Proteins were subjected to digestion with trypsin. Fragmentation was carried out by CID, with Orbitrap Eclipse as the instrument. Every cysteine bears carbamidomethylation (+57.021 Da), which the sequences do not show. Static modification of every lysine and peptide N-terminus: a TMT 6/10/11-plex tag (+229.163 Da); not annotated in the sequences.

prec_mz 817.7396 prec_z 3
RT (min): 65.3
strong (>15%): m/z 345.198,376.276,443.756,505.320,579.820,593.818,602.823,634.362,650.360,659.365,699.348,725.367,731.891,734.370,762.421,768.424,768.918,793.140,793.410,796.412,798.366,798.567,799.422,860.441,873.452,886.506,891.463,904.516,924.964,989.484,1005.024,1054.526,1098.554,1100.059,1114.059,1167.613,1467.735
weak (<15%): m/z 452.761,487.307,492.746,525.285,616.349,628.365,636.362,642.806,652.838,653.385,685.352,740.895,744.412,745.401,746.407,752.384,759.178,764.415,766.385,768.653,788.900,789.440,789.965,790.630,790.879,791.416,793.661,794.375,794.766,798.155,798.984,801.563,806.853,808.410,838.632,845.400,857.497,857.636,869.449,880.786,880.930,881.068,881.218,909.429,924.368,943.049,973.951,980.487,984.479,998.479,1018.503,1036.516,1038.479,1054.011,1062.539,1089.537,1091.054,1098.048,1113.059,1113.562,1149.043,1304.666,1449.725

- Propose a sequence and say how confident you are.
  DKS(ph)DYHIYEQEEK (99%)

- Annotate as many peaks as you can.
  y6 at 1054.526 | b6-H3PO4++ at 593.818 | b7-H3PO4++ at 650.360 | y9++ at 734.370 | b9-H3PO4++ at 796.412 | b4-H3PO4++ at 443.756 | b8-H3PO4++ at 731.891 | y5 at 891.463 | b4-H3PO4 at 886.506 | y4 at 762.421 | y7 at 1167.613 | y1 at 376.276 | y3 at 634.362 | b11-H3PO4++ at 924.964 | y12-H3PO4++ at 1005.024 | b7++ at 699.348 | y2 at 505.320 | b12-H3PO4++ at 989.484 | y9 at 1467.735 | b10-H3PO4++ at 860.441 | y9-H2O++ at 725.367 | b1 at 345.198 | y5-H2O at 873.452 | y6-H2O at 1036.516 | b4 at 984.479 | b12++ at 1038.479 | y9-H2O at 1449.725 | b6++ at 642.806 | b4++ at 492.746 | y3-H2O at 616.349 | b9++ at 845.400 | b11++ at 973.951 | y4-H2O at 744.412 | y2-H2O at 487.307 | y12++ at 1054.011 | y8++ at 652.838 | b3 at 869.449 | b10++ at 909.429 | y4-NH3 at 745.401 | b5-H3PO4++ at 525.285 | y8 at 1304.666

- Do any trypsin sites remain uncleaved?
  The peptide has 1, after K2.

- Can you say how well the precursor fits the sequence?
  Calculated m/z: 817.7398; error: -0.2 ppm.

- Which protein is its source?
  Uncharacterized protein (PF3D7_1435600, Q8ILA8), residues 647 to 659.